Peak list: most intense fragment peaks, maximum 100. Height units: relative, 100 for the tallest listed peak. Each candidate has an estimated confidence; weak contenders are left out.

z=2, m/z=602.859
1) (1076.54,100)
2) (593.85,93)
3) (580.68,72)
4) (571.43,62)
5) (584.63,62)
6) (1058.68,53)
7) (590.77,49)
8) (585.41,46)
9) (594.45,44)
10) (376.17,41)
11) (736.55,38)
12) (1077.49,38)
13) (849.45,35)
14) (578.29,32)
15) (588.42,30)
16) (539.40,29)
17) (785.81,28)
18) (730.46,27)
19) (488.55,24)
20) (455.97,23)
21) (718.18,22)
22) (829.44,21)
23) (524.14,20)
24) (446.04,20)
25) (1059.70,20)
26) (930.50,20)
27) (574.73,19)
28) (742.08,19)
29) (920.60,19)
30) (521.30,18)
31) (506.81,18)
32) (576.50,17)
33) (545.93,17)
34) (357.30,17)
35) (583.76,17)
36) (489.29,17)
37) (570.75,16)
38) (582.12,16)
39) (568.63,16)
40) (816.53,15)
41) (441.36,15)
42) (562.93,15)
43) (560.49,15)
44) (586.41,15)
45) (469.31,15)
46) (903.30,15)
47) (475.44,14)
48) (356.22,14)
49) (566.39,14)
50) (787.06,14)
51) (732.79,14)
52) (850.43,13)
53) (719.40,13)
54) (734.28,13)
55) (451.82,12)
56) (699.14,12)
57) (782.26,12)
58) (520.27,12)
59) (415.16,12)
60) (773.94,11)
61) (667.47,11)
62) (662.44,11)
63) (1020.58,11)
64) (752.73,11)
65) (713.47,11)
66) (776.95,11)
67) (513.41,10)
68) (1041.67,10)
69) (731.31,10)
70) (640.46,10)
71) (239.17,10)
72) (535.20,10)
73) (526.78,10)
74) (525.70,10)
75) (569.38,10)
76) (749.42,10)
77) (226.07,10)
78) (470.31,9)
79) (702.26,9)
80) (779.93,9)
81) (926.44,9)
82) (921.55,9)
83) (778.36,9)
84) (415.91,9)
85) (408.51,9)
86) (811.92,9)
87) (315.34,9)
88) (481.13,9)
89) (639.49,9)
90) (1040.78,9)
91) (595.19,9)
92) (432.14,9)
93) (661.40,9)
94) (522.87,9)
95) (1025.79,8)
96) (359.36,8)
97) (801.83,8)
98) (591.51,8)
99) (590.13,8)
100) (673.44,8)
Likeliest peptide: KGVAINFVTQK 99%
Modifications: none
Share of listed intensity explained: 29%
From protein: Probable eukaryotic initiation factor 4A (Tb09.160.3270, Q38F76)
Residues: 365-375
Organism: Trypanosoma brucei
Order not shown by the fragments: G2-V3, N6-F7
Assignments:
b4	356.22
y3	376.17
b5	469.31
precursor-18^2	593.85
b7	730.46
b7 iso1	731.31
y6	736.55
b8	829.44
y7	849.45
y7 iso1	850.43
y8	920.60
y8 iso1	921.55
b9	930.50
b10	1058.68
b10 iso1	1059.70
y10	1076.54
y10 iso1	1077.49

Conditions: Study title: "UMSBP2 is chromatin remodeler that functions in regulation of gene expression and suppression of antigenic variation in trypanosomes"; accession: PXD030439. In terms of species, the sample is from Trypanosoma brucei. Conditions of this sample: material: cell lysate; treatment: affinity pull-down with TbUMSBP2 bait; extract: high-salt eluate, SDS-PAGE gel band, tryptic digest. enzyme=trypsin. The instrument was LTQ Orbitrap, and the fragmentation method was CID. Expect fragment mass errors of up to 0.5 m/z.